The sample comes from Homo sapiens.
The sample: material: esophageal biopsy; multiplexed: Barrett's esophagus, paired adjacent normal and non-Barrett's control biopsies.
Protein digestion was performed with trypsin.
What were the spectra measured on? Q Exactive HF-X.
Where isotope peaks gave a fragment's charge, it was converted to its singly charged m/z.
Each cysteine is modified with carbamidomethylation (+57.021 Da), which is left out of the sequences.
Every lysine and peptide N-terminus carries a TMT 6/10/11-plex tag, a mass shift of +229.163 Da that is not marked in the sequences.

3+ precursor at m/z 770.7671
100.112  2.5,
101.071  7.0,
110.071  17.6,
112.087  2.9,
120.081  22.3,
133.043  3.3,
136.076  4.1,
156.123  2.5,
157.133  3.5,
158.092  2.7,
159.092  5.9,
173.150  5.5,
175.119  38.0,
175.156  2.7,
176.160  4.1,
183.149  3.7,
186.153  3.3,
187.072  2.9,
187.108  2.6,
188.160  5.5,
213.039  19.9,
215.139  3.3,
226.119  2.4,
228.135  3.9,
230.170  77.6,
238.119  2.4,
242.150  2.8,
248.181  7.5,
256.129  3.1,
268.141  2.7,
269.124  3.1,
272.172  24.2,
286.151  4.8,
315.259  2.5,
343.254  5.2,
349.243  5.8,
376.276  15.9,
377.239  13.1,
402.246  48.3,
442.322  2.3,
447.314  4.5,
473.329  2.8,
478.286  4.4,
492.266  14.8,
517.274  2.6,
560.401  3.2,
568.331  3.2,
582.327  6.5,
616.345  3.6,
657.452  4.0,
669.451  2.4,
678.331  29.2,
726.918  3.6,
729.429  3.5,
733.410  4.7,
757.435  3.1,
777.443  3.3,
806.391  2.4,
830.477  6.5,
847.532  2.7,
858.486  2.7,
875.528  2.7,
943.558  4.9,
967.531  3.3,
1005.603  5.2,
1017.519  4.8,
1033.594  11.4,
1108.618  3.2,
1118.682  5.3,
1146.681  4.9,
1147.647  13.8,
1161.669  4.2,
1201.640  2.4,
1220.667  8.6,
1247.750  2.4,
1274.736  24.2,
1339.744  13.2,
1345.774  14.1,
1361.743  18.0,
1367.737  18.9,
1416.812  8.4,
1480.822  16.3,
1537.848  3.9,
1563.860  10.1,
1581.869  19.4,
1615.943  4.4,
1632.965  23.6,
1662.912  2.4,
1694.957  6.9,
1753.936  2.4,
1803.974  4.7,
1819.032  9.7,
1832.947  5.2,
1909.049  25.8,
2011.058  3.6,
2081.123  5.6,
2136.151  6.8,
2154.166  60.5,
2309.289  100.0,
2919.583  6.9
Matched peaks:
m/z 175.119: y1 +R
m/z 402.246: y3 +VQ
m/z 517.274: y4 +D
m/z 616.345: y5 +V
m/z 729.429: y6 +I
m/z 830.477: y7 +T
m/z 943.558: y8 +I
m/z 1147.647: y10 +GF
m/z 1632.965: y12 +QK
m/z 1819.032: y14 +AD
m/z 967.531: y15²⁺ +D
m/z 377.239: b1 +F
m/z 492.266: b2 +D
m/z 678.331: b4 +AD
m/z 806.391: b5 +Q
m/z 582.327: b6²⁺ +K
m/z 1220.667: b7 +G
m/z 1367.737: b8 +F
m/z 1480.822: b9 +I
m/z 1581.869: b10 +T
m/z 1694.957: b11 +I
m/z 1909.049: b13 +VD
m/z 158.092: y1-NH3
m/z 286.151: y2-NH3
m/z 1615.943: y12-NH3
m/z 1563.860: b10-H2O
m/z 349.243: a1
m/z 1339.744: a8
m/z 101.071: imm(Q)
m/z 112.087: imm(R-NH3)
m/z 120.081: imm(F)
m/z 230.170: tag ion
Possible identities:
1. FDADQKGFITIVDVQR [0.99]
Precursor error: +0.4 ppm; Explained intensity: 47%; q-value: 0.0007; Protein match: Glycerol-3-phosphate dehydrogenase, mitochondrial (GPD2, P43304); Protein's organism: Homo sapiens; Measured neutral mass: 2309.279 Da; Order not shown by the fragments: A3-D4, V14-Q15